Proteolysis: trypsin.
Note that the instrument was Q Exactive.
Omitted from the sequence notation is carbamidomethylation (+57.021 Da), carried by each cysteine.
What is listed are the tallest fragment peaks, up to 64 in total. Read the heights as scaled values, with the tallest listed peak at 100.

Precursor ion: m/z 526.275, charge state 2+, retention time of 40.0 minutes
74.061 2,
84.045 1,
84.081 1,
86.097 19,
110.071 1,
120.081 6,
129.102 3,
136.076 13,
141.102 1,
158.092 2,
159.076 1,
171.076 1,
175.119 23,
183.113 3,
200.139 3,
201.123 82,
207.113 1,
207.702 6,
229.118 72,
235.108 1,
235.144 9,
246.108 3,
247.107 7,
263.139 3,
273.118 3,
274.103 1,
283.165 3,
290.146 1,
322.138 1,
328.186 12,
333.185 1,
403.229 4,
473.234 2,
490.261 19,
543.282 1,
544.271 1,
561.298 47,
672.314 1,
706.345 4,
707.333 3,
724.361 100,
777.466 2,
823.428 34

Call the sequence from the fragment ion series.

The precursor has m/z 526.275 and charge 2+, which gives a neutral mass of 1050.535 Da.

y ions: C-terminus first, starting mass water plus a proton (19.018):
y1 175.119: +156.101 = R
y2 290.146: +115.027 = D
y3 403.229: +113.083 = L/I
y4 490.261: +87.032 = S
y5 561.298: +71.037 = A
y6 724.361: +163.063 = Y
y7 823.428: +99.067 = V
The gap from the last y ion to the whole peptide (MH+) is 228.11, which corresponds to a gap, perhaps D + L/I, or E + V

From a start of one proton (1.007), the b ions read from the N-terminal end:
b2 229.118: +228.111 = a gap, perhaps D + L/I, or E + V, or M + P
b3 328.186: +99.068 = V

Combined: [228.111]VYASLDR. These steps give only the mass of each gap. L = Leu or Ile.

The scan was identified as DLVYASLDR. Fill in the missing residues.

228.111 = DL (calculated 228.111)
Its calculated mass is 1050.535 Da, and the precursor gives 1050.535.

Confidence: 0.99
Peak assignments: y6 (724.36); a2 (201.12); b2 (229.12); y5 (561.30); y7 (823.43); y1 (175.12); immonium L/I (86.10); y4 (490.26); immonium Y (136.08); b3 (328.19); int(VY-CO) (235.14); y3 (403.23); y6-H2O (706.35); y6-NH3 (707.33); int(VY) (263.14); y2-NH3 (273.12); y1-NH3 (158.09); b4-H2O (473.23); int(YAS) (322.14); int(AS) (159.08); int(YA) (235.11); y2 (290.15); int(YA-CO) (207.11); y5-H2O (543.28); b5-H2O (544.27)